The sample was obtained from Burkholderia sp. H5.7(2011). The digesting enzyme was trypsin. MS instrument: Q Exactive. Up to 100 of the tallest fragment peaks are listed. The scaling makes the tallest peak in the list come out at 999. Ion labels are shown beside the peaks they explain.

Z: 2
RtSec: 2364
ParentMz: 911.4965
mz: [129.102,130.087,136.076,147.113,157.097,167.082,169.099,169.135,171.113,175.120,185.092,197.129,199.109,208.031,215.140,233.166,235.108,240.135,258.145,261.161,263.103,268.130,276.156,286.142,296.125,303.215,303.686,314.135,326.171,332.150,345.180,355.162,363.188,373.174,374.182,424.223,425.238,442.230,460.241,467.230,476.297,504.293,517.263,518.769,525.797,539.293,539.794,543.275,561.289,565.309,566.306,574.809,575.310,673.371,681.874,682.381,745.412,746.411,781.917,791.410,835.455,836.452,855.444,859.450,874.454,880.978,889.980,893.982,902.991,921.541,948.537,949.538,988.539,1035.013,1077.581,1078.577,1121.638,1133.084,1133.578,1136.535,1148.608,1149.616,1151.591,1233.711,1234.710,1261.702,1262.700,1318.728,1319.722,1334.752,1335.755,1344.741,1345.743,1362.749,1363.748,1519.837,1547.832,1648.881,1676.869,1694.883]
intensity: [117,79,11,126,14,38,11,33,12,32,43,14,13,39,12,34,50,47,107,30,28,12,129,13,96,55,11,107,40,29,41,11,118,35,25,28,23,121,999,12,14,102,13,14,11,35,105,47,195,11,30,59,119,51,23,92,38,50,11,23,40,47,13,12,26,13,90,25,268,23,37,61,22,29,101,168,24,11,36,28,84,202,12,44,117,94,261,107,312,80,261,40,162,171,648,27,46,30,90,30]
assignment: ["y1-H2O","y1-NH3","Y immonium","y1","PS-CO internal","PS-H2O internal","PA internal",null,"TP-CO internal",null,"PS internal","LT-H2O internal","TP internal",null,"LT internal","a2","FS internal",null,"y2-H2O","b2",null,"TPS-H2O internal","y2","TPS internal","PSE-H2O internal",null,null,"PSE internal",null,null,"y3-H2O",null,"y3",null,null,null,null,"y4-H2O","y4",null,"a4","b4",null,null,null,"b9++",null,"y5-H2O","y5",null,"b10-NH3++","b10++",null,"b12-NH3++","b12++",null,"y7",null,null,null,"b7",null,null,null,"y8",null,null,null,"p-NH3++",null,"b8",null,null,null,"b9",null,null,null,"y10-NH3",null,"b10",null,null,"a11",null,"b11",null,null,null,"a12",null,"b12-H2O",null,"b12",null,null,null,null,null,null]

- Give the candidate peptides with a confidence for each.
  * IFSRPAYIEALTPSEK - 99%

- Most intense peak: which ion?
  m/z 460.241 is labelled y4, which refers to the last 4 residues (PSEK), charge 1+.

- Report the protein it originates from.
  Glutathione S-transferase (VL15_35155, A0A0J5WHQ6, Burkholderia cepacia), residues 184 to 199 (shared; other genes: 1).

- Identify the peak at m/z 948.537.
  For m/z 948.537, the assignment is b8: the first 8 residues (IFSRPAYI), charge 1+.

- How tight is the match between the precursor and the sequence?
  m/z (calc) = 911.4909; error = +6.1 ppm.